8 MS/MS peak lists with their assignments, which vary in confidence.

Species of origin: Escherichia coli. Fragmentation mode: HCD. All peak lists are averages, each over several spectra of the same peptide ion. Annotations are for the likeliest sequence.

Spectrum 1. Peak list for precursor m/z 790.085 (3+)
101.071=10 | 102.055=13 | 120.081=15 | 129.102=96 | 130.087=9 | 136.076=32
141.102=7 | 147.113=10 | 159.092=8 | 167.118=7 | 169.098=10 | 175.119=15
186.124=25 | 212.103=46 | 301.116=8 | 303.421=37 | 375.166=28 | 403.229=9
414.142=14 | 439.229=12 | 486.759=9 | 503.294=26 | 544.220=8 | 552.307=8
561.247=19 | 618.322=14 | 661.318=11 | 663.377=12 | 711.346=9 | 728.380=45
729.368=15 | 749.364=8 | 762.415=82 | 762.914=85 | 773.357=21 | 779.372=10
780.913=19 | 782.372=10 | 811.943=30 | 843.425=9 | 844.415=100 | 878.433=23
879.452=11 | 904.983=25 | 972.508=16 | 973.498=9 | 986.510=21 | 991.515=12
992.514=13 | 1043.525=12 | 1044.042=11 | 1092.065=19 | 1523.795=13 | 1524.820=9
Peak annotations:
102.055	Imm-E
136.076	Imm-Y
159.092	Imm-W
169.098	b2-NH3
175.119	y1
186.124	b2
212.103	int. PN
375.166	int. PNY
439.229	int. PNLN
486.759	y8++
503.294	y4
552.307	int. PNLNL
561.247	int. PNYW
618.322	y5
728.380	y18+++
729.368	y6-H2O
762.415	y13++
762.914	b13++
811.943	y14++
844.415	y7
904.983	y15++
972.508	y8
973.498	y8 iso1
986.510	y16++
1043.525	y17++
1044.042	y17++ iso1
1092.065	y18++
1523.795	y13
1524.820	b13
Peptide candidates: {"GKPNYWVPNLNLKPEN(deam)NITR": "probable, 95%"}
Intensity explained: 66%

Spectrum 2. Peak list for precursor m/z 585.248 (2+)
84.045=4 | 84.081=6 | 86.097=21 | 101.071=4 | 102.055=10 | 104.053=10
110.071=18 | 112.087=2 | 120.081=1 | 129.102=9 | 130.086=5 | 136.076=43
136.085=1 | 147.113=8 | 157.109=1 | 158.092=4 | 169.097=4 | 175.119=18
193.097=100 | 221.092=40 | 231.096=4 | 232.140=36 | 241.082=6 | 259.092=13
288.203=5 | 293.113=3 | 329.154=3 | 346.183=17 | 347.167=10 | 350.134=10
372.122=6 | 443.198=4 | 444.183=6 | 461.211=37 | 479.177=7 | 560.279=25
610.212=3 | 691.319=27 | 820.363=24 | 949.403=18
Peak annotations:
84.045	Imm-E-H2O
102.055	Imm-E
104.053	Imm-M
112.087	Imm-R-NH3
136.076	Imm-Y
157.109	y1-H2O
158.092	y1-NH3
175.119	y1
193.097	a2
221.092	b2
231.096	int. EE-CO
232.140	y2
241.082	int. EE-H2O
259.092	int. EE
293.113	int. YE
329.154	y3-H2O
347.167	y3
350.134	b3
443.198	y4-H2O
444.183	y4-NH3
461.211	y4
479.177	b4
560.279	y5
610.212	b5
691.319	y6
820.363	y7
949.403	y8
Peptide candidates: {"GYEEMVNN(deam)GR": "probable, 85%", "GYEEMVN(deam)NGR": "outside chance, 15%"}
Intensity explained: 82%; Species: Escherichia coli

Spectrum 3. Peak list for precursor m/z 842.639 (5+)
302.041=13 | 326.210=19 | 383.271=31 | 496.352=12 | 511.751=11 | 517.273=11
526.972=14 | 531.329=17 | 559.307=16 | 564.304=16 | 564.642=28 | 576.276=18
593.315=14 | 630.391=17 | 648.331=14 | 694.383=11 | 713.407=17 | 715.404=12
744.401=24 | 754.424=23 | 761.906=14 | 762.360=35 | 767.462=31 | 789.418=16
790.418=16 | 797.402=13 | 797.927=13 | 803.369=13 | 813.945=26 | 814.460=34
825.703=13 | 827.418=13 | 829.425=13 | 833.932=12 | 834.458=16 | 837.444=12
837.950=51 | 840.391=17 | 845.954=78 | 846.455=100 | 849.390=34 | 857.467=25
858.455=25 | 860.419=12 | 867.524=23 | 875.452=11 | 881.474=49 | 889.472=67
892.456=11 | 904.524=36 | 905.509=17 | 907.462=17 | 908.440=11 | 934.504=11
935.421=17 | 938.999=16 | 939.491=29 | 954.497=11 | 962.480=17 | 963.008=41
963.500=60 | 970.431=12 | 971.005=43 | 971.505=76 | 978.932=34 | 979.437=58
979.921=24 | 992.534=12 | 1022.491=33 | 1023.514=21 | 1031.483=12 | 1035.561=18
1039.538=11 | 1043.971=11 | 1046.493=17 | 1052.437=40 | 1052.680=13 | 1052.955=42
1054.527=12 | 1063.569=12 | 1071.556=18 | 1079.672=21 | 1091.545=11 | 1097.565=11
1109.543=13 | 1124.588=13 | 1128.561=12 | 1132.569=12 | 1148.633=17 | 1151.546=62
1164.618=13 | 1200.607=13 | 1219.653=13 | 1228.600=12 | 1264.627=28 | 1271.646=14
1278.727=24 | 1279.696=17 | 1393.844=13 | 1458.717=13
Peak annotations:
383.271	b4
496.352	b5
531.329	y5
564.642	y15+++
630.391	y6
648.331	y11++
754.424	b7
767.462	y7
789.418	y14-NH3++
797.927	y14++
837.444	y15-H2O++
837.950	y15-NH3++
846.455	y15++
867.524	b8
881.474	y16-NH3++
904.524	y8
939.491	y25+++
962.480	y17-H2O++
963.008	y17-NH3++
963.500	y17-NH3++ iso1
971.505	y17++
1035.561	y9
1071.556	y19++
1079.672	b10
1148.633	y10
1164.618	y21++
1393.844	b13
Peptide candidates: {"GLVLIEELLVKEGIMDEGESLYSPAN(deam)IM(ox)LMHHVTAALR": "probable, 90%"}
Intensity explained: 35%; Species: Escherichia coli

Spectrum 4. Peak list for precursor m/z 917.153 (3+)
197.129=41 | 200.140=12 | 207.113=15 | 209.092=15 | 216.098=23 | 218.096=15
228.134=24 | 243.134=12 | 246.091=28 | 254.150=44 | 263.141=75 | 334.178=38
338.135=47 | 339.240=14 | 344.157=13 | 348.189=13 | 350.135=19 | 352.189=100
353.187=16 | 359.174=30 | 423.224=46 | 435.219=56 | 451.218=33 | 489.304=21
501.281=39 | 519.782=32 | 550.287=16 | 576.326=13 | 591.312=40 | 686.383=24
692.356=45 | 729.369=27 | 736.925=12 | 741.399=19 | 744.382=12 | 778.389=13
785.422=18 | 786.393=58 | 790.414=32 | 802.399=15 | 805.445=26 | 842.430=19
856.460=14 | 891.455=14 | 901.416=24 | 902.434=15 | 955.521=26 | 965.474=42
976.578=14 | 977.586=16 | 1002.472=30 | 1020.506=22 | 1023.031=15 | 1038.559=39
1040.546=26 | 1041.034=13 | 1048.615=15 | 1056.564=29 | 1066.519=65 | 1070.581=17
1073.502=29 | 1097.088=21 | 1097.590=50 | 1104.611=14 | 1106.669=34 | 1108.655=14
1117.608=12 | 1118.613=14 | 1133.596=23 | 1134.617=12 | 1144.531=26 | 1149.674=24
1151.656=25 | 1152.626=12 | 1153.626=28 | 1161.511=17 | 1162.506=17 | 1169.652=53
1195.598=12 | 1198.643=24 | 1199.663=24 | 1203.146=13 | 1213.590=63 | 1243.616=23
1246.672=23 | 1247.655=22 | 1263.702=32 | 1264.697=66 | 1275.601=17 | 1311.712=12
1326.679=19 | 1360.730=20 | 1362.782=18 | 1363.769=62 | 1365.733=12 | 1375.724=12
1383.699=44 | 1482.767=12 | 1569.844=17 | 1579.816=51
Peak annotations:
254.150	int. PVG
348.189	y4
435.219	y5
591.312	y7
692.356	y8
790.414	y16++
805.445	y9
965.474	y10
1066.519	y11
1152.626	b11-H2O
1213.590	y12
1326.679	y13
1383.699	y14
1482.767	y15
1579.816	y16
Peptide candidates: {"GN(deam)NLKDVTLTLPVGLFTC(cam)ITGVSGSGK": "uncertain, 55%", "GNN(deam)LKDVTLTLPVGLFTC(cam)ITGVSGSGK": "outside chance, 30%"}
Species: Escherichia coli

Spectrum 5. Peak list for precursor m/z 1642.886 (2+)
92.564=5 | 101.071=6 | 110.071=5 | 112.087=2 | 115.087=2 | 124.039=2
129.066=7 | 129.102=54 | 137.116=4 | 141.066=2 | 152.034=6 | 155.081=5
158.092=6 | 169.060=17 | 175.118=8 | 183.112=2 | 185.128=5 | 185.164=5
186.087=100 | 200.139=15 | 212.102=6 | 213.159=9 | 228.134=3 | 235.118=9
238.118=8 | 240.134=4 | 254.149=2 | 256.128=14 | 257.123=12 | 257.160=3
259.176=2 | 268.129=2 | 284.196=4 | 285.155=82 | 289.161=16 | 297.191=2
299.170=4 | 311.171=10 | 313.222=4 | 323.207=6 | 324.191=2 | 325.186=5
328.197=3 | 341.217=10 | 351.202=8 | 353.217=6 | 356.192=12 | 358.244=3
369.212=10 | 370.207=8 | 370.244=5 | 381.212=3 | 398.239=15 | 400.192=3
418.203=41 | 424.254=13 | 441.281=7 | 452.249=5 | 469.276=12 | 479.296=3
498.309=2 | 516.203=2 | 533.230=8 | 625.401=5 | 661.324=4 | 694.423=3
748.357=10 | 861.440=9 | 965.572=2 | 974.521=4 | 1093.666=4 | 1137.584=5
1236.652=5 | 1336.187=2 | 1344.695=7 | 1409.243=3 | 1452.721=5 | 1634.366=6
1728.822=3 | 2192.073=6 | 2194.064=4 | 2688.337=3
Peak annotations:
101.071	Imm-Q
110.071	Imm-H
112.087	Imm-R-NH3
155.081	int. PG
158.092	a2
169.060	b2-NH3
175.118	y1
185.128	int. LA
185.164	int. VL-CO
186.087	b2
200.139	int. AK
213.159	int. VL
228.134	int. QV
235.118	int. PH
238.118	int. PGT-H2O
256.128	int. PGT
257.160	a3
268.129	b3-NH3
284.196	int. VLA
285.155	b3
289.161	y3
297.191	int. AKP
313.222	int. LAK
341.217	int. QVL
369.212	int. PGTI
370.244	a4
381.212	b4-NH3
398.239	b4
400.192	y4-H2O
418.203	y4
441.281	a5
452.249	b5-NH3
469.276	b5
516.203	y5-NH3
533.230	y5
661.324	y6
694.423	b7
748.357	y7
861.440	y8
965.572	b10
974.521	y9
1093.666	b11
1137.584	y10
1236.652	y11
1336.187	y24-NH3++
1344.695	y24++
1452.721	y13
1634.366	p-NH3++
2192.073	y19
Peptide candidates: {"GQVLAKPGTIKPHTKFESEVYILSKDEGGR": "secure, 99%"}
Intensity explained: 71%

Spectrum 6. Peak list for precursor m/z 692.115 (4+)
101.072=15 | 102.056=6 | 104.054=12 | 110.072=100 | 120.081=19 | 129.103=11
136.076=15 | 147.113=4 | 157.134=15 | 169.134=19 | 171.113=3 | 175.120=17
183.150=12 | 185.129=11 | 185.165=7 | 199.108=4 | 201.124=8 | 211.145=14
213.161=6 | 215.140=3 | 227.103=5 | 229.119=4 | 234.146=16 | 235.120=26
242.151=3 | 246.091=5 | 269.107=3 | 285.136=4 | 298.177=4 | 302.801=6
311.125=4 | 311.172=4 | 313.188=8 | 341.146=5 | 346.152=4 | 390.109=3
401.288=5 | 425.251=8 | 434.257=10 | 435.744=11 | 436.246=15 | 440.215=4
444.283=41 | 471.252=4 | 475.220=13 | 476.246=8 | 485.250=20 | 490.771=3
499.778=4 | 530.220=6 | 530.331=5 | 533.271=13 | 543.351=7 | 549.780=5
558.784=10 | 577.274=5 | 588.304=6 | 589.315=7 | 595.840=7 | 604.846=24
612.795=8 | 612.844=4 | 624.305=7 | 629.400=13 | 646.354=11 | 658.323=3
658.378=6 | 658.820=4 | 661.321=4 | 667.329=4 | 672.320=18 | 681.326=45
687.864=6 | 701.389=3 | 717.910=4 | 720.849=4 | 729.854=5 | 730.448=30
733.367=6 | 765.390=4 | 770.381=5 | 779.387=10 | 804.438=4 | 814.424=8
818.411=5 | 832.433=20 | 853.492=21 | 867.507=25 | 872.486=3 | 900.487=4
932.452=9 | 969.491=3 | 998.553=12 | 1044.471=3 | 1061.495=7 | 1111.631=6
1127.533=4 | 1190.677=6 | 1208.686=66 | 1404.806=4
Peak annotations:
102.056	Imm-E
104.054	Imm-M
110.072	Imm-H
120.081	Imm-F
175.120	y1
183.150	int. PL-CO
199.108	int. PE-CO
201.124	int. TV
211.145	int. PL
227.103	int. PE
229.119	int. VE
235.120	b2
246.091	int. MN
269.107	int. MH
285.136	int. HF
311.172	int. NPV
313.188	int. NVV
341.146	int. PEN
346.152	b3-H2O
401.288	y3
425.251	y7-H2O++
434.257	y7++
440.215	int. PENV
476.246	b9-H2O++
485.250	b9++
490.771	y8-H2O++
499.778	y8++
530.220	int. HFMN
530.331	y4
549.780	b10-H2O++
558.784	b10++
577.274	b5
595.840	y10-H2O++
604.846	y10++
624.305	b11++
629.400	y5
672.320	b12-H2O++
681.326	b12++
687.864	p-NH3++++
720.849	b13-H2O++
729.854	b13++
730.448	y6
733.367	b7
770.381	b14-H2O++
779.387	b14++
804.438	a8
814.424	b8-H2O
832.433	b8
867.507	y7
969.491	b9
998.553	y8
1111.631	y9
1190.677	y10-H2O
1208.686	y10
1404.806	y12
Peptide candidates: {"HPENVVGVHFMNPVPLMHTVELIR": "secure, 99%"}
Intensity explained: 65%

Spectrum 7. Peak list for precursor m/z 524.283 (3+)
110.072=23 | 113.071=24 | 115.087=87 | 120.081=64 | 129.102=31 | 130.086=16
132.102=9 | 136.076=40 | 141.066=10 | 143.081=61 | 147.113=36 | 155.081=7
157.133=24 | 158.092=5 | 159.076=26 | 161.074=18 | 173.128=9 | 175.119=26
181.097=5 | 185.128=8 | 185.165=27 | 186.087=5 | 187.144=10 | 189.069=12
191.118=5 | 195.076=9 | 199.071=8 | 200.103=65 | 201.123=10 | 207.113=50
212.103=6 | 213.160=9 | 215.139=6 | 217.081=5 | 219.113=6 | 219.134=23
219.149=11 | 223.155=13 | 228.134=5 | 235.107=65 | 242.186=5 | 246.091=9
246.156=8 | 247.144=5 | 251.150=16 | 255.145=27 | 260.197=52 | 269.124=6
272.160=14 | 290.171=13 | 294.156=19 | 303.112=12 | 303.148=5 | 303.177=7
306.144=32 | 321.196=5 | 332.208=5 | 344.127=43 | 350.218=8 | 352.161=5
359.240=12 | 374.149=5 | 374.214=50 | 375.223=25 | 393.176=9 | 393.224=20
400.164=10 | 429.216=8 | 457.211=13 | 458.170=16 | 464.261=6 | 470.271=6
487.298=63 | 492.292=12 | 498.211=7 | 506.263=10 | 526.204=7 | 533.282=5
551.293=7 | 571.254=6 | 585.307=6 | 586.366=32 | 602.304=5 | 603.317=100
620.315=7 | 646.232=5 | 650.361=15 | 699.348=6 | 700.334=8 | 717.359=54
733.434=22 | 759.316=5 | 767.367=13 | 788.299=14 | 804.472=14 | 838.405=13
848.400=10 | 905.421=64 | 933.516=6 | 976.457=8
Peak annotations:
110.072	Imm-H
120.081	Imm-F
158.092	y1-NH3
175.119	y1
223.155	a2
246.156	y2
251.150	b2
332.208	b3-H2O
350.218	b3
359.240	y3
464.261	b4
470.271	y4-NH3
487.298	y4
533.282	b5-H2O
551.293	b5
586.366	y5
602.304	y11-H2O++
620.315	b6-H2O
733.434	y6
767.367	b7
804.472	y7
838.405	b8
933.516	y8
Peptide candidates: {"HIVNSSEAFVQLAR": "secure, 99%"}
Intensity explained: 20%; Species: Escherichia coli

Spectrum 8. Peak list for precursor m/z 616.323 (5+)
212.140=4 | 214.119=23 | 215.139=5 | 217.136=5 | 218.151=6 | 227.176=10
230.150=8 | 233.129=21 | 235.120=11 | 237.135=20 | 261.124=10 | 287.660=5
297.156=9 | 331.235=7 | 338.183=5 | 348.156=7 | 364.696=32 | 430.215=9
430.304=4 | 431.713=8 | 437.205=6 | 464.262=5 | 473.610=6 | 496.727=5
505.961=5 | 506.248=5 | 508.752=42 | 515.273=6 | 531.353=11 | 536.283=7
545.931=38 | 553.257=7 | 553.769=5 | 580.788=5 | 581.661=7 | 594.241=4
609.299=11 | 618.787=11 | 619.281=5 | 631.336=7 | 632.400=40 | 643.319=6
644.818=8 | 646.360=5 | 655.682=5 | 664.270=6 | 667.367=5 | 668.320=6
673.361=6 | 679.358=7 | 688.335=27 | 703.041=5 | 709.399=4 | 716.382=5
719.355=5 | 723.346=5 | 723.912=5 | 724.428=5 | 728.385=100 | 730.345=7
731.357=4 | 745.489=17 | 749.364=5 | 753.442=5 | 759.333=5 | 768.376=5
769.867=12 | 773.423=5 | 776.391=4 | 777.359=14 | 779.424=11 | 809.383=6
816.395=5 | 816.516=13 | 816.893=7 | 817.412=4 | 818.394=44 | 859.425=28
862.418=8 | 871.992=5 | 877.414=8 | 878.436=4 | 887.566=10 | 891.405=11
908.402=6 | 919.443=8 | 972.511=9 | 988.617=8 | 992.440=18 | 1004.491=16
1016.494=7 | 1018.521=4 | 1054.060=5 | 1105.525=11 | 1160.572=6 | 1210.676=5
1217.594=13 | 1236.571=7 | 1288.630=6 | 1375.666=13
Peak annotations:
237.135	b2
297.156	int. PAQ
430.215	y8-H2O++
437.205	b4
496.727	y9++
506.248	y5
536.283	b5
553.257	y10++
581.661	b17+++
618.787	y11++
619.281	y11++ iso1
643.319	y6
646.360	b6-H2O
667.367	b13++
668.320	y12++
723.346	y13-H2O++
723.912	b14++
730.345	y7
731.357	y7 iso1
776.391	b7-NH3
816.395	y15++
816.893	y15++ iso1
859.425	y8-H2O
871.992	b17++
877.414	y8
992.440	y9
1105.525	y10
1236.571	y11
Peptide candidates: {"HVAEVKEGLNKAGLPAQVMIDFSHANSSK": "secure, 99%"}
Intensity explained: 22%; Species: Escherichia coli